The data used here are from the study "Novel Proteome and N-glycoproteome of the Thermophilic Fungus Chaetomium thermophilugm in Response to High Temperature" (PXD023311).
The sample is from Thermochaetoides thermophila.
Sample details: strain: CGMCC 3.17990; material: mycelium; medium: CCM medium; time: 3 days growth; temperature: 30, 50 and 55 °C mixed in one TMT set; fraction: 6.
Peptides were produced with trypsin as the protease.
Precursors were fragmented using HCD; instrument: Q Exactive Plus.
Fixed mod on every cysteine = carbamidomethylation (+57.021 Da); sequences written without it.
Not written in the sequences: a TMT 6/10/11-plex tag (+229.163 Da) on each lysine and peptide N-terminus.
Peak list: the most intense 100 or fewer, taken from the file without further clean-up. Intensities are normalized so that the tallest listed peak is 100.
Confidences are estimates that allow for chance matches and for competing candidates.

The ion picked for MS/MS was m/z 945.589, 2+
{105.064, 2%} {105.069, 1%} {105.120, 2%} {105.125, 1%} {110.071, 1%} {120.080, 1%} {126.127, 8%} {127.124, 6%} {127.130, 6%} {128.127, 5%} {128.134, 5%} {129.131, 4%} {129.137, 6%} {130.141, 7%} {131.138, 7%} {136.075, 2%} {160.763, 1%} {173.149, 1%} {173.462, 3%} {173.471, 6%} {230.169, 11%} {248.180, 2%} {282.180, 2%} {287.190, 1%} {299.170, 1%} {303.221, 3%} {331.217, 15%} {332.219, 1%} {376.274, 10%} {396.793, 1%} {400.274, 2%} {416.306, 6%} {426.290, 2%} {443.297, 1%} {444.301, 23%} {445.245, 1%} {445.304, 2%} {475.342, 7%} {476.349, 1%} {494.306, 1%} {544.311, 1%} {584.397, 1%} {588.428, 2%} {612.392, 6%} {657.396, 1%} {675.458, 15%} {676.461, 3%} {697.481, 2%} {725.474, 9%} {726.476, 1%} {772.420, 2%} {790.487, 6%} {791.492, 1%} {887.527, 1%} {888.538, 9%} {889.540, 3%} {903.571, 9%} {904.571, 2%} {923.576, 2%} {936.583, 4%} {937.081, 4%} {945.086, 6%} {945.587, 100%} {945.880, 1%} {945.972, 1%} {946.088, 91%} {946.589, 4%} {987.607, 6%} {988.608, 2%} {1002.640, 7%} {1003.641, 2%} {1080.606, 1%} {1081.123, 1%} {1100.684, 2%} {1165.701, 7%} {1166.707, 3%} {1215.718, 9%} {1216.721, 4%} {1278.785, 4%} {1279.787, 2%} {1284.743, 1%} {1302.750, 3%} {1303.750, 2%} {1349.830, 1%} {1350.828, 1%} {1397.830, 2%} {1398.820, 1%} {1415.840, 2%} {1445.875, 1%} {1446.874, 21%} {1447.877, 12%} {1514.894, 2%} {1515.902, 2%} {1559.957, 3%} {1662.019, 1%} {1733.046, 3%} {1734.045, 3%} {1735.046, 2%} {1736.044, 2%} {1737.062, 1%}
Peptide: TLPALYVLDSIVK
Assignment confidence: high, 99%
Modifications: only the fixed ones | Theoretical neutral mass: 1889.1643 Da | Matched intensity: 90% | Protein match: CID domain-containing protein (CTHT_0008420, G0S018) | Species: Chaetomium thermophilum
Identified fragments: reporter = 126.127, reporter = 127.124, reporter = 127.130, reporter = 128.127, reporter = 128.134, reporter = 129.131, reporter = 129.137, reporter = 130.141, reporter = 131.138, imm. Y = 136.075, tag ion = 230.169, LPA internal = 282.180, a1 = 303.221, b1 = 331.217, b1 iso1 = 332.219, y1 = 376.274, a2 = 416.306, b2-H2O = 426.290, b2 = 444.301, PALY internal = 445.245, b2 iso1 = 445.304, y2 = 475.342, y2 iso1 = 476.349, PALYV internal = 544.311, a4 = 584.397, y3 = 588.428, b4 = 612.392, PALYVL internal = 657.396, y4 = 675.458, y4 iso1 = 676.461, a5 = 697.481, b5 = 725.474, b5 iso1 = 726.476, y5 = 790.487, y5 iso1 = 791.492, b6 = 888.538, b6 iso1 = 889.540, y6 = 903.571, y6 iso1 = 904.571, p-H2O++ = 936.583, p-H2O++ iso1 = 937.081, p++ = 945.587, p++ iso1 = 946.088, p++ iso2 = 946.589, b7 = 987.607, b7 iso1 = 988.608, y7 = 1002.640, y7 iso1 = 1003.641, b8 = 1100.684, y8 = 1165.701, y8 iso1 = 1166.707, b9 = 1215.718, b9 iso1 = 1216.721, y9 = 1278.785, y9 iso1 = 1279.787, b10-H2O = 1284.743, b10 = 1302.750, b10 iso1 = 1303.750, y10 = 1349.830, y10 iso1 = 1350.828, b11-H2O = 1397.830, b11 = 1415.840, y11 = 1446.874, y11 iso1 = 1447.877, b12 = 1514.894, b12 iso1 = 1515.902, y12 = 1559.957